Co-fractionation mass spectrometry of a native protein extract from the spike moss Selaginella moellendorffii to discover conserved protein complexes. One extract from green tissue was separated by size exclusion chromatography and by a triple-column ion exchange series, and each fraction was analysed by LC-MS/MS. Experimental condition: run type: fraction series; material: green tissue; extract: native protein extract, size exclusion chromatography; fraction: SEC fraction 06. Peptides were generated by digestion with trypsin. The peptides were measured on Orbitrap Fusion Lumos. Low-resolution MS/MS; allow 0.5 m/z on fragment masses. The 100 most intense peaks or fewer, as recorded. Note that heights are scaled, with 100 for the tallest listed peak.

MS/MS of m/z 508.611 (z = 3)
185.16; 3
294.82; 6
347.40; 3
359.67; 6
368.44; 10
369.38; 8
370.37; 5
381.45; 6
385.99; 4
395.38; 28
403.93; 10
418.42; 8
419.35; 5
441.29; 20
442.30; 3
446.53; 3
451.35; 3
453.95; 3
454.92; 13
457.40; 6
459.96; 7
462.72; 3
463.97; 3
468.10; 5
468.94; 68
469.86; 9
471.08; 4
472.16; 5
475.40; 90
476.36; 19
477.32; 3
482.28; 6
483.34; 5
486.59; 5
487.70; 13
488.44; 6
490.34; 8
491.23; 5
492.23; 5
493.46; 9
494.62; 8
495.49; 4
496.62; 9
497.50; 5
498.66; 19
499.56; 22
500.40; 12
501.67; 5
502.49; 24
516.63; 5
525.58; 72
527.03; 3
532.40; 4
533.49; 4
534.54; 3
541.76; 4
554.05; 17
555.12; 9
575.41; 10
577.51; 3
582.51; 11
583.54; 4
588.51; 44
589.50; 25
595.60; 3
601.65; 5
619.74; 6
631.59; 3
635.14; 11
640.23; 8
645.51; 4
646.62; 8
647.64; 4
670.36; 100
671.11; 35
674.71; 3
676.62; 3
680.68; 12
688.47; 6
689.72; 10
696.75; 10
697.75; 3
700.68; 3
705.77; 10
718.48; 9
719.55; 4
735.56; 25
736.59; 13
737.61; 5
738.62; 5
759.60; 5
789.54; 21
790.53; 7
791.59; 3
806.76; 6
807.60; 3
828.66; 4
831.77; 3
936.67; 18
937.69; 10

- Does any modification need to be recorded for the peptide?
  Yes. Reportable: oxidation on M1.

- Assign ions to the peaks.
  347.40 -> y3 +TVK | 418.42 -> y4 +A | 475.40 -> y5 +G | 588.51 -> y6 +L | 735.56 -> y7 +F | 368.44 -> y7++ | 403.93 -> y8++ +A | 718.48 -> b6 | 789.54 -> b7 +A | 936.67 -> b8 +F | 525.58 -> b9++ +L | 554.05 -> b10++ +G | 689.72 -> b13++ +ATV | 457.40 -> y5-H2O | 680.68 -> b13-H2O++ or y13-NH3++ | 476.36 -> y5 isotope | 719.55 -> b6 isotope | 736.59 -> y7 isotope | 790.53 -> b7 isotope | 937.69 -> b8 isotope

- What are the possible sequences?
  M[Oxidation]KEIAEAFLGATVK
ID confidence: high, 99%
Also possible: nothing close

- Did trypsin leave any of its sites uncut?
  No cut occurred after K2, so the count is 1.

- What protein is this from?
  Uncharacterized protein (SELMODRAFT_187834, D8RBE2), residues 129 to 142; number of other genes with the same peptide: 2.

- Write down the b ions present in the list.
  b6, b7, b8, b9, b10 and b13.

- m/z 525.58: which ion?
  m/z 525.58 represents b9++, namely the first 9 residues (MKEIAEAFL), charge 2+.